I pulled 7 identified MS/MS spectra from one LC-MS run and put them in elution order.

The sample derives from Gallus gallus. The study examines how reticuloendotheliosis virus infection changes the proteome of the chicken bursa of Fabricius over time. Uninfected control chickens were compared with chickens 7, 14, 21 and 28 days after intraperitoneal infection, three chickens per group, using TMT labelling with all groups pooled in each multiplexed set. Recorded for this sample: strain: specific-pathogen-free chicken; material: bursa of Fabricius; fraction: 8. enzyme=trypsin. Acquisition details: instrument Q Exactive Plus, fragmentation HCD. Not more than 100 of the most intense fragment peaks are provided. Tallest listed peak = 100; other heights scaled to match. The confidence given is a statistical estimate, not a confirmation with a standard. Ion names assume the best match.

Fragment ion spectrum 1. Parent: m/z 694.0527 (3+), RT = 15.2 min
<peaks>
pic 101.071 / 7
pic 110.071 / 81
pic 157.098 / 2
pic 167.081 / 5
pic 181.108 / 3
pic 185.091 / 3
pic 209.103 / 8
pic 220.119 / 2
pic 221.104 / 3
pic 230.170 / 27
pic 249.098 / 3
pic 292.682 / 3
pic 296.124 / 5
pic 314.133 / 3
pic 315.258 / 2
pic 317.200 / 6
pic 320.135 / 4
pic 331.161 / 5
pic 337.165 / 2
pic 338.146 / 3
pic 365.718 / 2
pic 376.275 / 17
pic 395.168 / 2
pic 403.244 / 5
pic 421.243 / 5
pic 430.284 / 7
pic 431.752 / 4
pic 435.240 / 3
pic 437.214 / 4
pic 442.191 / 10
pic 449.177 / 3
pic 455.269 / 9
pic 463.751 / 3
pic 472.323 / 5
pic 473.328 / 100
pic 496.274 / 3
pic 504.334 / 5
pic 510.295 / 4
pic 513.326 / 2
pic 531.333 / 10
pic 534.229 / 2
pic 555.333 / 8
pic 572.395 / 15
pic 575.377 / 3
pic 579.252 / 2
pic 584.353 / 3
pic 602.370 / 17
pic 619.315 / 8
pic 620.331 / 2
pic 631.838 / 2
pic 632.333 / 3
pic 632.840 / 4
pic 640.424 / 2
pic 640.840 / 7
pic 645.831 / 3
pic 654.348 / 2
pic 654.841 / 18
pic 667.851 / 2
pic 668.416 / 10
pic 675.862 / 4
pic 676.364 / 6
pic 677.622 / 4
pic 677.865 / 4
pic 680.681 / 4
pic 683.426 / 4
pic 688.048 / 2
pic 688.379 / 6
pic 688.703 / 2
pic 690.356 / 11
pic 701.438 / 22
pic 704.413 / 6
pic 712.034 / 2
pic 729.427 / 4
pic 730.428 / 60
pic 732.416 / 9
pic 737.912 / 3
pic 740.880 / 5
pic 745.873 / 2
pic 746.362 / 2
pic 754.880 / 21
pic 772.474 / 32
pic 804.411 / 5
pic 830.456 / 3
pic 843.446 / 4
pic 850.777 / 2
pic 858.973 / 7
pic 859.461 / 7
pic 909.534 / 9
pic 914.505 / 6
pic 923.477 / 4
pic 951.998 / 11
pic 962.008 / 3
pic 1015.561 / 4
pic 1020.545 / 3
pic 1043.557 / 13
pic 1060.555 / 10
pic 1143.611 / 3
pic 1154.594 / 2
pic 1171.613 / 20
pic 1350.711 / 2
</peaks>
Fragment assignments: y1 = 376.275; y2 = 473.328; y3 = 572.395; y4 = 701.438; y5 = 772.474; y6 = 909.534; y6^2 = 455.269; y10 = 1350.711; y10^2 = 675.862; b1 = 317.200; b2 = 430.284; b3 = 531.333; b4 = 602.370; b5 = 730.428; b7 = 914.505; b8 = 1043.557; b9 = 1171.613; b10^2 = 654.841; b11^2 = 690.356; b12^2 = 754.880; b13^2 = 804.411; y4-18 = 683.426; y7-18^2 = 510.295; b3-18 = 513.326; b4-18 = 584.353; b9-17 = 1154.594; b10-18^2 = 645.831; b12-18^2 = 745.873; b12-17^2 = 746.362; a8 = 1015.561; a9 = 1143.611; precursor-18^3 = 688.048; precursor-17^3 = 688.379; PS-28 internal = 157.098; PS-18 internal = 167.081; HA-28 internal = 181.108; PS internal = 185.091; HA internal = 209.103; PSE-18 internal = 296.124; PSE internal = 314.133; HAE-18 internal = 320.135; HAE internal = 338.146; EQH internal = 395.168; HAEV internal = 437.214; QPSE internal = 442.191; PSEQH internal = 579.252; immonium Q = 101.071; immonium H = 110.071; whole tag = 230.170; y10^2 isotope = 676.364
First choice: [+229.1629]-SLTAQPSEQHAEVPK[+229.1629]
Match confidence: very strong

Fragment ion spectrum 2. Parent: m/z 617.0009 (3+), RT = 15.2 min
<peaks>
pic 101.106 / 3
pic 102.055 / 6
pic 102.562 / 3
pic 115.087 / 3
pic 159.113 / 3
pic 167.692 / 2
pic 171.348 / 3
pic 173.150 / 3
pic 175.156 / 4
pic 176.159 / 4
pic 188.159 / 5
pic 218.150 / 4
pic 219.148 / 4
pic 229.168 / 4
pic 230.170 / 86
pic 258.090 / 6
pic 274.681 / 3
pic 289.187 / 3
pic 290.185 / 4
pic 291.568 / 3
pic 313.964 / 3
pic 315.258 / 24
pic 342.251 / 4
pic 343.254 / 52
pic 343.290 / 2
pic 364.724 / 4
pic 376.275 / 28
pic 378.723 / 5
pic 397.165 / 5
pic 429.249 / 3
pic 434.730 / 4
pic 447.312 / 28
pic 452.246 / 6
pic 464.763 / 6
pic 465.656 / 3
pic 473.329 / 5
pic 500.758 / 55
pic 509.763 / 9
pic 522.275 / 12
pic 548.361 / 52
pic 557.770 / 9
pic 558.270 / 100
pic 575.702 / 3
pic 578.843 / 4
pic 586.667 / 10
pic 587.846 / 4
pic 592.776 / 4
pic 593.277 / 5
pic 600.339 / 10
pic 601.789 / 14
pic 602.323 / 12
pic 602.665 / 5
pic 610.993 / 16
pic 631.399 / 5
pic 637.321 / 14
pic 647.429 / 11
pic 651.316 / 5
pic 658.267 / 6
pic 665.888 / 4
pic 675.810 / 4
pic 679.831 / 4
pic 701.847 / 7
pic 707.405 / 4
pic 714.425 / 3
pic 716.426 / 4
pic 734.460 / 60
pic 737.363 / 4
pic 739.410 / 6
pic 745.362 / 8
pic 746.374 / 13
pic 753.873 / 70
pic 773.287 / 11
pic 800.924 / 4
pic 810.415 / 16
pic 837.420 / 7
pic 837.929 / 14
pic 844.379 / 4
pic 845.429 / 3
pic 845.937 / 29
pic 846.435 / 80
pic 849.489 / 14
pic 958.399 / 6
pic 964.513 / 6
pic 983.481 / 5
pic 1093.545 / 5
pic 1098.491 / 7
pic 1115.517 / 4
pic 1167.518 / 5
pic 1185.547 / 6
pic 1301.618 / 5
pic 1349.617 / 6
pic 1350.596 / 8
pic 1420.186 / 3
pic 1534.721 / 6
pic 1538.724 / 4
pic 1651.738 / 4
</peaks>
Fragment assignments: y1 = 376.275; y2 = 447.312; y3 = 548.361; y3^2 = 274.681; y4 = 647.429; y5 = 734.460; y6 = 849.489; y7 = 964.513; y8 = 1093.545; y11^2 = 753.873; b1 = 343.254; b3 = 600.339; b4^2 = 378.723; b6^2 = 500.758; b7^2 = 558.270; b8^2 = 601.789; b9^2 = 651.316; b10^2 = 701.847; b11^2 = 737.363; y11-17^2 = 745.362; b4-17 = 739.410; b5-17^2 = 434.730; b6-17 = 983.481; b8-17 = 1185.547; b8-18^2 = 592.776; b8-17^2 = 593.277; a1 = 315.258; precursor-18^3 = 610.993; PC[+57.0215] internal = 258.090; PC[+57.0215]REDD internal = 773.287; immonium E = 102.055; whole tag = 230.170
First choice: [+229.1629]-LPC[+57.0215]REDDSVTAK[+229.1629]
Match confidence: very strong

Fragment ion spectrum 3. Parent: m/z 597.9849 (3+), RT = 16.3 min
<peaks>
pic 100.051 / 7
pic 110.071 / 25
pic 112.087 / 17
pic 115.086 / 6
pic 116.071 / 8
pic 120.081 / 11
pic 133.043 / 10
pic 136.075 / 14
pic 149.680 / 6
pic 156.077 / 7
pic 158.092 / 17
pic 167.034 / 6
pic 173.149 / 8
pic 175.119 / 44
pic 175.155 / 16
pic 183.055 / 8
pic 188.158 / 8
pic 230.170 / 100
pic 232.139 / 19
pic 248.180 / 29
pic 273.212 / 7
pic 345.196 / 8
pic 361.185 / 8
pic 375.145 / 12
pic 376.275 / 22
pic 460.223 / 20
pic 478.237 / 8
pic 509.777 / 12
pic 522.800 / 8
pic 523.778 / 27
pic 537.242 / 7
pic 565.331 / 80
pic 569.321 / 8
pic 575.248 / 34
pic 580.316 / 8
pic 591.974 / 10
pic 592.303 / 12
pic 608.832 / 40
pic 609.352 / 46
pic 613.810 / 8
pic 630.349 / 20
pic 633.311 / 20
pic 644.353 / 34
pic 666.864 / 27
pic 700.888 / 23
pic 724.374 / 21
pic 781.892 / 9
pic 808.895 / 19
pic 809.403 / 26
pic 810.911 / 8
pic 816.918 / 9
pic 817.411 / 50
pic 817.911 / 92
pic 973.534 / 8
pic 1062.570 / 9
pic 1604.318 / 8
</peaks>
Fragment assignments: y1 = 175.119; y2 = 232.139; y6 = 633.311; y9^2 = 609.352; y10^2 = 666.864; y11^2 = 724.374; b1 = 345.196; b2 = 460.223; b3 = 575.248; b5^2 = 523.778; b6^2 = 580.316; b7^2 = 608.832; b8^2 = 644.353; b9^2 = 700.888; y1-17 = 158.092; y3-17 = 375.145; precursor-18^3 = 591.974; precursor-17^3 = 592.303; immonium R-17 = 112.087; immonium C(cam) = 133.043; whole tag = 230.170
First choice: [+229.1629]-DDDK[+229.1629]NLGALC[+57.0215]GR
Match confidence: very strong

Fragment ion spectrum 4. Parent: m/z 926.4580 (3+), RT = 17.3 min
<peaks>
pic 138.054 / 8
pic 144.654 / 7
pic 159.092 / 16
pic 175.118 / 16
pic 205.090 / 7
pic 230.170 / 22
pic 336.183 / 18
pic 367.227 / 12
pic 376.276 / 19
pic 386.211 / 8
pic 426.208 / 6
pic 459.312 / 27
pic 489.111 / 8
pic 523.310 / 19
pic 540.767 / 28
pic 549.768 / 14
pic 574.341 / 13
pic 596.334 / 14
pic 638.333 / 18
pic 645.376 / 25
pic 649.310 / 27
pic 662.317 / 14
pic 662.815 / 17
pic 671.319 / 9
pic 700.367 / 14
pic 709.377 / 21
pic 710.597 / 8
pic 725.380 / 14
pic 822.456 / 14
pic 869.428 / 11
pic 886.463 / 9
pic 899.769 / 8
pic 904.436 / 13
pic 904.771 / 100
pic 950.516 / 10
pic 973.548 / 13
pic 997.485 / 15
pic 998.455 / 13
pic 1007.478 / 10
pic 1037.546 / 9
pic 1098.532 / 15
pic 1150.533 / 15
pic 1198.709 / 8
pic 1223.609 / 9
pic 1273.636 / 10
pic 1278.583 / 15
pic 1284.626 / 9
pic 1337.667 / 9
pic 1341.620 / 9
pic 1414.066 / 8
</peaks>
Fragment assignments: y1 = 376.276; y2 = 523.310; y3 = 638.333; y4 = 709.377; y5 = 822.456; y7 = 950.516; y8 = 1037.546; y10 = 1223.609; y11 = 1337.667; b1 = 367.227; b3 = 596.334; b4 = 725.380; b6 = 869.428; b7 = 997.485; b8 = 1098.532; b8^2 = 549.768; b9 = 1284.626; b10 = 1341.620; b10^2 = 671.319; y2-64 = 459.312; y3-64 = 574.341; y4-64 = 645.376; y8-64 = 973.548; b6-18^2 = 426.208; b8-18^2 = 540.767; b10-18^2 = 662.317; b10-17^2 = 662.815; immonium W = 159.092; whole tag = 230.170
First choice: [+229.1629]-HTQEGSQTWGVNGESGALADM[+15.9949]K[+229.1629]
Match confidence: very strong

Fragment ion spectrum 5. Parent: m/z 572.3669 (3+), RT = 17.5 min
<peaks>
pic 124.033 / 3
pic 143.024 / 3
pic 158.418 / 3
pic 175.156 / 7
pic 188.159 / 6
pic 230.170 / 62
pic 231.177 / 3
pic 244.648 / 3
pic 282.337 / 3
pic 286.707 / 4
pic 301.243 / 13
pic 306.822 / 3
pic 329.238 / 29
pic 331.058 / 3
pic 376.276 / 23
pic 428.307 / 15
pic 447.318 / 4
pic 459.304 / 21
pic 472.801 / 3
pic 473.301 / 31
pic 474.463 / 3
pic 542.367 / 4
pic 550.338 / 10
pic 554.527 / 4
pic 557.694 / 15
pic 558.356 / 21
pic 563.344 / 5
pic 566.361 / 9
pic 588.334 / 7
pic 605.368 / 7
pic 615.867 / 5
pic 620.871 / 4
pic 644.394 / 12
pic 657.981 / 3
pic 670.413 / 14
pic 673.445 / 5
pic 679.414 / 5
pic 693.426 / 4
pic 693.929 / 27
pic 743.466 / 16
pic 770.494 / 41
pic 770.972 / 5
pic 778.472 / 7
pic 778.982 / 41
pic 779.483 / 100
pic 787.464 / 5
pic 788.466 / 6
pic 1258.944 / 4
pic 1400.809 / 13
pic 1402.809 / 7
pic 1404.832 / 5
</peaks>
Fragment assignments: y1 = 376.276; y3^2 = 286.707; y4 = 673.445; y5 = 770.494; y7^2 = 644.394; y8^2 = 693.929; b1 = 329.238; b2 = 428.307; b3 = 588.334; b4^2 = 473.301; b7^2 = 620.871; b8^2 = 670.413; b6-18^2 = 563.344; a1 = 301.243; precursor-18^3 = 566.361; whole tag = 230.170
First choice: [+229.1629]-VVC[+57.0215]K[+229.1629]PTPVK[+229.1629]
Match confidence: very strong

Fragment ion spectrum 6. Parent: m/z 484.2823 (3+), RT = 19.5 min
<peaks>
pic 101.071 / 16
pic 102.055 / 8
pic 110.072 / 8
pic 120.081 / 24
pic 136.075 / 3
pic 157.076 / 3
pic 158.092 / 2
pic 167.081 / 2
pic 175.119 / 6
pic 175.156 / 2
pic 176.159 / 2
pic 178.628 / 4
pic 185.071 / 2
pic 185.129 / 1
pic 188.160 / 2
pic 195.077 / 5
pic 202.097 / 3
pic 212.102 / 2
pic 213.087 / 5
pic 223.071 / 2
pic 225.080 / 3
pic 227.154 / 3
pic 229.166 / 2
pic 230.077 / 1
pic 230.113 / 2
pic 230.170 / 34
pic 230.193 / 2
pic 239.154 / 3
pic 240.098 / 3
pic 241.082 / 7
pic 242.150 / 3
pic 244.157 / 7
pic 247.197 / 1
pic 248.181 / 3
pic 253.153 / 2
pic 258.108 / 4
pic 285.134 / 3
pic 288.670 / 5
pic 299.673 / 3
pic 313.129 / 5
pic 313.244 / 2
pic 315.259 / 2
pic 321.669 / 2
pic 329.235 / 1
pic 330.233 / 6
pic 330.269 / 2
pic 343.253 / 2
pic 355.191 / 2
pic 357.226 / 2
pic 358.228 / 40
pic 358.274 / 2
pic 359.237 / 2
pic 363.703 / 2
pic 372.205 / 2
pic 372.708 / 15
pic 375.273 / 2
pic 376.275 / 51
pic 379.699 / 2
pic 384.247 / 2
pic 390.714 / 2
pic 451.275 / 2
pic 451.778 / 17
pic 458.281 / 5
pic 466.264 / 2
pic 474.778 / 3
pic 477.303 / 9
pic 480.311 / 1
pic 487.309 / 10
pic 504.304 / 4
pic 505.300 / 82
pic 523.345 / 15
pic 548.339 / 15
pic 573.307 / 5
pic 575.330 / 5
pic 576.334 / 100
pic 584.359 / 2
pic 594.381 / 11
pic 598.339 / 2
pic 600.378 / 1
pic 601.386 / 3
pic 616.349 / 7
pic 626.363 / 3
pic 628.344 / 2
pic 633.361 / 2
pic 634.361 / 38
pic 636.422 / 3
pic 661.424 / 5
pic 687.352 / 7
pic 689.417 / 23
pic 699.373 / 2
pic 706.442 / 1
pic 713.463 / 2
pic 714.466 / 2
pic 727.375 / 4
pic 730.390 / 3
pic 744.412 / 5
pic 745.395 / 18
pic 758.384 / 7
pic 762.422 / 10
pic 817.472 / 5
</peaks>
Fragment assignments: y1 = 376.275; y3 = 634.361; y4 = 762.422; b1 = 358.228; b2 = 505.300; b3 = 576.334; b4 = 689.417; b5 = 817.472; y2-18 = 487.309; y2-18^2 = 244.157; y3-18 = 616.349; y4-18 = 744.412; y4-17 = 745.395; y4-18^2 = 372.708; a1 = 330.233; a2 = 477.303; a3 = 548.339; a4 = 661.424; AI internal = 185.129; QE-28 internal = 230.113; QE-18 internal = 240.098; IQ internal = 242.150; QE internal = 258.108; immonium Q = 101.071; immonium E = 102.055; immonium F = 120.081; whole tag = 230.170
First choice: [+229.1629]-QFAIQEEK[+229.1629]
Match confidence: very strong

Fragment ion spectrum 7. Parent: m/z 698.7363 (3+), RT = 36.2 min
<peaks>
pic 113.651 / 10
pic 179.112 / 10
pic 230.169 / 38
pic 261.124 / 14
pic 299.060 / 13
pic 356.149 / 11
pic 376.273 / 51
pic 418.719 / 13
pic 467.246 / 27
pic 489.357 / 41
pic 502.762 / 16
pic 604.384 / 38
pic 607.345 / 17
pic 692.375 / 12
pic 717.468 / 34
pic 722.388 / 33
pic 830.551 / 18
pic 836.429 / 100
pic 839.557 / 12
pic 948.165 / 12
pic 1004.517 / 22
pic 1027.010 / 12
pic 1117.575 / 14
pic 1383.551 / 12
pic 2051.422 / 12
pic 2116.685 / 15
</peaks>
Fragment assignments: y1 = 376.273; y2 = 489.357; y3 = 604.384; y4 = 717.468; y5 = 830.551; b4 = 722.388; b5 = 836.429; b7 = 1004.517; LM[+15.9949] internal = 261.124; whole tag = 230.169
First choice: [+229.1629]-SYLENPALM[+15.9949]LLDLK[+229.1629]
Match confidence: very strong